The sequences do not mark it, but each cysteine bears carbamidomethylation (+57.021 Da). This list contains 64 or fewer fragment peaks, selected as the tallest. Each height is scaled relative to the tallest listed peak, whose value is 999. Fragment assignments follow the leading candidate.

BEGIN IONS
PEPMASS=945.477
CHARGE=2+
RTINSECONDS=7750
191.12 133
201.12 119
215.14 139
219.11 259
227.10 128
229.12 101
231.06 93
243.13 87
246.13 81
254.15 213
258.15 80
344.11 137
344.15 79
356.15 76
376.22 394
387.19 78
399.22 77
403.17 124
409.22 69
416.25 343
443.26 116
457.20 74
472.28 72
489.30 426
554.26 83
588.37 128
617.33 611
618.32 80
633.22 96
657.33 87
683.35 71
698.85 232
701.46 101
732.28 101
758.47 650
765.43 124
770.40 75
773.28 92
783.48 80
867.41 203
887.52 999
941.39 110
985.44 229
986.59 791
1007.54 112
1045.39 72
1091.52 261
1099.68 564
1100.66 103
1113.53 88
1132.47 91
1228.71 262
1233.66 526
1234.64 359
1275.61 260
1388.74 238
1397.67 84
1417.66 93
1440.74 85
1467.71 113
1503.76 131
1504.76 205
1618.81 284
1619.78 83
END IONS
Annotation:
y3 376.22
y4 489.30
y5 588.37
y6 701.46
y7 758.47
y8 887.52
y9 986.59
y10 1099.68
y11 1228.71
y12 1388.74
y13 1503.76
y14 1618.81
b4 387.19
b10 1132.47
y2-NH3 258.15
y4-NH3 472.28
b3-H2O 254.15
b7-H2O 773.28
b9-H2O 985.44
int ID-CO 201.12
int TI 215.14
int ID 229.12
int DD 231.06
int EL 243.13
int IDD 344.15
int LVEG 399.22
int CEL 403.17
y13 isotope 1504.76
Candidates, best first:
- GTIDDCELVEGLVLTQK, 0.99
Observed mass: 1888.939 Da
Order taken from the database: G1-I3, T15-K17

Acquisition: The sample originates from Homo sapiens. Experimental condition: run type: fraction series; material: cell lysate tryptic digest; method: 2D SCX-RP UHPLC-MS/MS, long gradients; fraction: SCX 10 mM salt step. Precursor fragmentation: HCD.